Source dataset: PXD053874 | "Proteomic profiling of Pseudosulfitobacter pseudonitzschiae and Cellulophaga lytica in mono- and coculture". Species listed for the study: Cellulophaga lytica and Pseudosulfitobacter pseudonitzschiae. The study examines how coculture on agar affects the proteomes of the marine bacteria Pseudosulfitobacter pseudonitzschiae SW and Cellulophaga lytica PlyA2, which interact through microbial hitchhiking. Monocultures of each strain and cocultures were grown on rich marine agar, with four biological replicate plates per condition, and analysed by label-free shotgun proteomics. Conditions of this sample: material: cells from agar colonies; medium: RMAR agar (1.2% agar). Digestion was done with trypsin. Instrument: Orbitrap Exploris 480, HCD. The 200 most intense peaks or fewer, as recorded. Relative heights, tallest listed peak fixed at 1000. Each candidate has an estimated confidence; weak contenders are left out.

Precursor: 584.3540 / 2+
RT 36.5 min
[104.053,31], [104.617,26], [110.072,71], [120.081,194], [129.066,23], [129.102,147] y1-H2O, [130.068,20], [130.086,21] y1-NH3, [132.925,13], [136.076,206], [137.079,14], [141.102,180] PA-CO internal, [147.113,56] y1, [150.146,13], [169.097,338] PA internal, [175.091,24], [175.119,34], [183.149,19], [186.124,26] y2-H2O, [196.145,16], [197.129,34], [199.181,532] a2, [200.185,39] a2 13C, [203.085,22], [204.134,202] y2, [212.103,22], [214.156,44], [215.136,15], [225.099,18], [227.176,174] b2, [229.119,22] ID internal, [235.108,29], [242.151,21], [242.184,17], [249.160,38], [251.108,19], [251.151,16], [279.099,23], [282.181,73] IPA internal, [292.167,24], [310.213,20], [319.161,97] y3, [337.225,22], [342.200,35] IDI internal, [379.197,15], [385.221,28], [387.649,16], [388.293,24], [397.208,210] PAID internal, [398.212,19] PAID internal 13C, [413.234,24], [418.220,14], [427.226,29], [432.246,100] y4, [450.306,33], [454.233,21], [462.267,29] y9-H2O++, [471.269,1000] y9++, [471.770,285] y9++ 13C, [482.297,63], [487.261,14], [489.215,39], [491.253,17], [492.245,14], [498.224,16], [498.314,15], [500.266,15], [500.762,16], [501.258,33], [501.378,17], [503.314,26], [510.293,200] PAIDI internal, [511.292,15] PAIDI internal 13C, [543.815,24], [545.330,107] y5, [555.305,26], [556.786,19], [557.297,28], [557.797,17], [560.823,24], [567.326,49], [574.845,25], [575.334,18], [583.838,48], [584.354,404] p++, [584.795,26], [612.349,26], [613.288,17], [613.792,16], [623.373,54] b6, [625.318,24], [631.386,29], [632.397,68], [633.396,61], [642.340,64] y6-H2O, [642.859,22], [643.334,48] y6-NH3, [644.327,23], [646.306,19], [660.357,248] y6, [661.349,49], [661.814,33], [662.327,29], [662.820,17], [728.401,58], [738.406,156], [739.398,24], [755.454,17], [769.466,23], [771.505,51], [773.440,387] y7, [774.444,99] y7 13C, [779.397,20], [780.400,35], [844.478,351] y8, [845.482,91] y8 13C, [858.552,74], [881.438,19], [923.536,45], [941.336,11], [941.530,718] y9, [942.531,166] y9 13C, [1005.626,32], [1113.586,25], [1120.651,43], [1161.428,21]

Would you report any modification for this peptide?
No, there is none to report.

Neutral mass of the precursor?
With 1.00728 as the proton mass, (m/z − 1.00728) × 2 = 1166.693 Da.

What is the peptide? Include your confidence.
1. IIPAIDIIDGK: 99%

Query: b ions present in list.
b2 and b6.

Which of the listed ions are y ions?
y1, y2, y3, y4, y5, y6, y7, y8 and y9.

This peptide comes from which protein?
1-(5-phosphoribosyl)-5-[(5-phosphoribosylamino)methylideneamino] imidazole-4-carboxamide isomerase (hisA, F0RCN9, Cellulophaga lytica), residues 3 to 13.